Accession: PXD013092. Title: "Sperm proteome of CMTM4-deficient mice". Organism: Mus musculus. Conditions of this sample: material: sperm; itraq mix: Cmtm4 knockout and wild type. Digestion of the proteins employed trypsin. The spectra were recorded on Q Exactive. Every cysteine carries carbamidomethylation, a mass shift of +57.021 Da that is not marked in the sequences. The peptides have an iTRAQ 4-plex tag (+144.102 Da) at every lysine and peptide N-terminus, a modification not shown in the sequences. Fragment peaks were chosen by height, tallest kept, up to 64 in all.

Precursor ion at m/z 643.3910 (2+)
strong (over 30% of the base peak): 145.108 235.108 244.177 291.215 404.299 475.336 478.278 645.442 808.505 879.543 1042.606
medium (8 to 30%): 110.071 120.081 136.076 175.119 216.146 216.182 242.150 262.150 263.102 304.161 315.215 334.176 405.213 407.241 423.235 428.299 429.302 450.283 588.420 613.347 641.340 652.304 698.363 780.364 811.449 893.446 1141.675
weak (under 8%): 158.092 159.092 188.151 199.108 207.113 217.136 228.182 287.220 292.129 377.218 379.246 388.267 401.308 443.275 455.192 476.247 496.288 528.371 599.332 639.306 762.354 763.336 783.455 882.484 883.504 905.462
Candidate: VYAYGLALK [high]
Monoisotopic mass: 1284.7685 Da
Precursor mass error: -0.9 ppm
Bonds covered: 8 of 8
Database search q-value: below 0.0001
From protein: ADP-sugar pyrophosphatase (Nudt5, Q9JKX6)
Organism: Mus musculus
Measured neutral mass: 1284.767 Da
Order not fixed by the main ion series: none
Matched peaks: y1 291.215, y2 404.299, y3 475.336, y4 588.420, y5 645.442, y6 808.505, y7 879.543, y8 1042.606, b1 244.177, b2 407.241, b3 478.278, b4 641.340, b5 698.363, b6 811.449, b7 882.484, a1 216.182, a2 379.246, a3 450.283, a4 613.347, a6 783.455, YA-CO internal 207.113, YA internal 235.108, GLA internal 242.150, AYG internal 292.129, YGL internal 334.176, AYGL internal 405.213, YAYG internal 455.192, imm(Y) 136.076, intact tag 145.108